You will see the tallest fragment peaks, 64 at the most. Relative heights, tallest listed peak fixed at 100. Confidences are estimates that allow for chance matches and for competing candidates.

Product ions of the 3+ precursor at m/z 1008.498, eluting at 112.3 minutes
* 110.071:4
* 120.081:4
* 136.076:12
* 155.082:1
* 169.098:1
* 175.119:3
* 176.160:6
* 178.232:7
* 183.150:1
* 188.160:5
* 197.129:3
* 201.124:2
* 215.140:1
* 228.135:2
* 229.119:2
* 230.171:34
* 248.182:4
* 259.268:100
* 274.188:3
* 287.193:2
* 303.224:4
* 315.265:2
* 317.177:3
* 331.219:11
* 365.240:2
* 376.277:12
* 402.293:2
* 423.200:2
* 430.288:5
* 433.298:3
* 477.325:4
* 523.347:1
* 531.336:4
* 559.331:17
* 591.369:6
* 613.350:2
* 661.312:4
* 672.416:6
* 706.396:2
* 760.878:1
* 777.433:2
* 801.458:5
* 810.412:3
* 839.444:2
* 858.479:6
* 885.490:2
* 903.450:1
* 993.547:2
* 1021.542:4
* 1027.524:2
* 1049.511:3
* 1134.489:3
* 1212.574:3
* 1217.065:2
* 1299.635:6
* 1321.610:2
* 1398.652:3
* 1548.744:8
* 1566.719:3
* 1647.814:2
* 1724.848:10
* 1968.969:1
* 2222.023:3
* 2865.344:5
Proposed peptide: [+229.1629]-TVEIEGYYDINVWYSYADNTK[+229.1629], carrying a sodium ion in place of a proton (+21.982 Da) at an undetermined site (high, 90%)
Source protein: Spore coat protein E (cotE, P14016)
Neutral mass: 3022.472 Da
Fragment assignments: y1 (376.277) | y2 (477.325) | y3 (591.369) | y4 (706.396) | y5 (777.433) | y7 (1027.524) | b1 (331.219) | b2 (430.288) | b3 (559.331) | b4 (672.416) | b5 (801.458) | b6 (858.479) | b7 (1021.542) | b9 (1321.610) | b11 (1548.744) | b12 (1647.814) | a1 (303.224) | a2 (402.293) | a3 (531.336) | a7 (993.547) | imm. Y (136.076) | tag ion (230.171)

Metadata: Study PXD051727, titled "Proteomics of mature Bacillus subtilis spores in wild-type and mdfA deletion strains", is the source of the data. The sample under study is from Bacillus subtilis PY79. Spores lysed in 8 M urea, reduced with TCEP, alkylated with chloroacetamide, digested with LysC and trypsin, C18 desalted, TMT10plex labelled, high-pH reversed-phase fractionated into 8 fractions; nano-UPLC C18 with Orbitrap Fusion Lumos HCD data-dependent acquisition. Recorded for this sample: strain: PY79; material: mature spores; extract: high pH reversed-phase peptide fraction; fraction: 4. Enzyme used for proteolysis: trypsin.